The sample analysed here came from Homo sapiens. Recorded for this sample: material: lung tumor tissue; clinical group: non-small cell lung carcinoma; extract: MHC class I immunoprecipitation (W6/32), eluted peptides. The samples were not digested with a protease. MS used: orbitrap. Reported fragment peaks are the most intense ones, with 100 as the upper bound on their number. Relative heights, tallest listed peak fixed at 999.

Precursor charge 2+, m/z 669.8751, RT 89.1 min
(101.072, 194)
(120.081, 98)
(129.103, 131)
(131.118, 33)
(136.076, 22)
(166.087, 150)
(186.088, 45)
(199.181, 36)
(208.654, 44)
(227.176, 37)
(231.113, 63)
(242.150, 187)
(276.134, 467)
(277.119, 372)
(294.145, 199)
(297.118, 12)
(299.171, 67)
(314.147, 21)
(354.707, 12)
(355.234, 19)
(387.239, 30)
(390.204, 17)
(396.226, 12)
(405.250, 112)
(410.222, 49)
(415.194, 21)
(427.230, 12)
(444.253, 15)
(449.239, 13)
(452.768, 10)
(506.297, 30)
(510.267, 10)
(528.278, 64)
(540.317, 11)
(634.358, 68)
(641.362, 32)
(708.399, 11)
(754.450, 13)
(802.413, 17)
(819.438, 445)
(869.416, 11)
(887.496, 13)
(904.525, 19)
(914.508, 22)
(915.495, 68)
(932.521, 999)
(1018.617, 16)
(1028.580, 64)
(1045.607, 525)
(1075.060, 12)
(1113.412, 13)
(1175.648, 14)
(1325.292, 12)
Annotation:
- y1 +F, 166.087
- y2 +Q, 294.145
- b3 +KYI, 405.250
- b4 +T, 506.297
- b5 +Q, 634.358
- b7 +GQ, 819.438
- b7++, 410.222
- b8 +L, 932.521
- b9 +L, 1045.607
- y2-H2O, 276.134
- y2-NH3, 277.119
- y3-NH3, 390.204
- b3-H2O, 387.239
- b7-NH3, 802.413
- b8-H2O, 914.508
- b8-NH3, 915.495
- b9-NH3, 1028.580
- a8, 904.525
- QG internal, 186.088
- LL-CO internal, 199.181
- LL internal, 227.176
- QL internal, 242.150
- GQL internal, 299.171
- QGQ internal, 314.147
- QLL internal, 355.234
- TQGQ internal, 415.194
- QGQL internal, 427.230
- imm(Q), 101.072
- imm(F), 120.081
- imm(Y), 136.076
Sequence: KYITQGQLLQF
Estimated confidence: 99%
Matched intensity: 88% | Bond coverage: 7 of 10 | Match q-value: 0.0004 | Protein: Very long chain fatty acid elongase 5 (ELOVL5, Q9NYP7) | Residues: 200-210 | Organism: Homo sapiens | Measured neutral mass: 1337.736 Da